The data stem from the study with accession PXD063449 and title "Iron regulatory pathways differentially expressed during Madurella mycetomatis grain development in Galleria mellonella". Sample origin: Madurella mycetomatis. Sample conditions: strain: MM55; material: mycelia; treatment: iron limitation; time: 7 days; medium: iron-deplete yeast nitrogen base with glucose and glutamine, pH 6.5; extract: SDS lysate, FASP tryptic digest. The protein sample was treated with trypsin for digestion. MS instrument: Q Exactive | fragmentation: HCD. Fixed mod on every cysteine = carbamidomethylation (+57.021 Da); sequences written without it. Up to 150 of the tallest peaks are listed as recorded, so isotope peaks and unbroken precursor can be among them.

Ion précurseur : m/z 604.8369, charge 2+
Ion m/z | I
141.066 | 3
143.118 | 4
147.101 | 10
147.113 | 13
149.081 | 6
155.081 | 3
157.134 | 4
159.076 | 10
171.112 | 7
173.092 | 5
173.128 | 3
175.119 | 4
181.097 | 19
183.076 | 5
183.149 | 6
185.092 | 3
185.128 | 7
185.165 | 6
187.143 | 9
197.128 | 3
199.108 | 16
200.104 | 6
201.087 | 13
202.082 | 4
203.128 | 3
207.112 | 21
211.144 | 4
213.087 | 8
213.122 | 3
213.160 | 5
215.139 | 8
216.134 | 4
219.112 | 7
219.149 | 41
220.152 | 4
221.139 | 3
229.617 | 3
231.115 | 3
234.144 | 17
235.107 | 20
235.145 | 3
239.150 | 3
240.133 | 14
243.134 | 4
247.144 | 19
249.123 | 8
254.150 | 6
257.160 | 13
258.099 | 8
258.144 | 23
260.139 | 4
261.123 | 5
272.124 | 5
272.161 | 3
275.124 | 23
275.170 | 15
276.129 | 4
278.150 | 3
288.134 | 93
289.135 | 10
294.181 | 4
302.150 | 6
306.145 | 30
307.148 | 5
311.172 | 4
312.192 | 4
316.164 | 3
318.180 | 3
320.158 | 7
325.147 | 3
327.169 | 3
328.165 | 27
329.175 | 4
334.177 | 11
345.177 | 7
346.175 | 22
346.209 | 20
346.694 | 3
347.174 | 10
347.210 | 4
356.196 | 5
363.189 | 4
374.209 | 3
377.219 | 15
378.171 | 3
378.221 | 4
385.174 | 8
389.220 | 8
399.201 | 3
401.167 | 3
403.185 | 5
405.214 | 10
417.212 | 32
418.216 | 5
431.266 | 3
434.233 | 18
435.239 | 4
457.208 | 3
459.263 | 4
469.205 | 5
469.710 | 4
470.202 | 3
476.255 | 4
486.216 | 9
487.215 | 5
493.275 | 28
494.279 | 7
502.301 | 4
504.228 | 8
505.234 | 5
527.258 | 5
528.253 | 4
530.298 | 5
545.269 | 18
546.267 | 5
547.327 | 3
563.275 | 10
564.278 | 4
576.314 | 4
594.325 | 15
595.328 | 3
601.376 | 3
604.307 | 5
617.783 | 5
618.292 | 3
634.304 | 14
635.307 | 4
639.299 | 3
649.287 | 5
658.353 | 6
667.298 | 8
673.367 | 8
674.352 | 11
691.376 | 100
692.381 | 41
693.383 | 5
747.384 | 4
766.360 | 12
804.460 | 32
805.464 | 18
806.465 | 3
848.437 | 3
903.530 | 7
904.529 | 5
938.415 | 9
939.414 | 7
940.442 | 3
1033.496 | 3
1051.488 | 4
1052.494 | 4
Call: ASFVLPTFAQK 0.99
Modified residues: none; Molecular formula: C58H89N13O15; Calculated monoisotopic mass: 1207.6601 Da; Precursor error: -0.7 ppm; Intensity explained: 50%; Observed mass: 1207.659 Da
Assigned peaks:
| m/z | ion |
|---|---|
| 691.376 | y6 |
| 288.134 | b3-18 |
| 692.381 | y6 iso1 |
| 804.460 | y7 |
| 417.212 | internal PTFA |
| 306.145 | b3 |
| 493.275 | y4 |
| 328.165 | internal PTF-18 |
| 258.144 | y2-17 |
| 346.175 | internal PTF |
| 346.209 | y3 |
| 805.464 | y7 iso1 |
| 545.269 | internal PTFAQ |
| 377.219 | a4 |
| 275.170 | y2 |
| 594.325 | y5 |
| 147.113 | y1 |
| 257.160 | y2-18 |
| 674.352 | y6-17 |
| 334.177 | internal SFV |
| 405.214 | b4 |
| 159.076 | b2 |
| 289.135 | b3-18 iso1 |
| 673.367 | y6-18 |
| 320.158 | internal TFA |
| 903.530 | y8 |
| 494.279 | y4 iso1 |
| 302.150 | internal TFA-18 |
| 418.216 | internal PTFA iso1 |
| 693.383 | y6 iso2 |
| 307.148 | b3 iso1 |
| 904.529 | y8 iso1 |
| 294.181 | internal LPT-18 |
| 312.192 | internal LPT |
| 459.263 | internal LPTF |
| 476.255 | y4-17 |
| 347.210 | y3 iso1 |
| 576.314 | y5-18 |
| 378.221 | a4 iso1 |
| 595.328 | y5 iso1 |
| 141.066 | b2-18 |
| 278.150 | a3 |
| 316.164 | internal SFV-18 |
| 806.465 | y7 iso2 |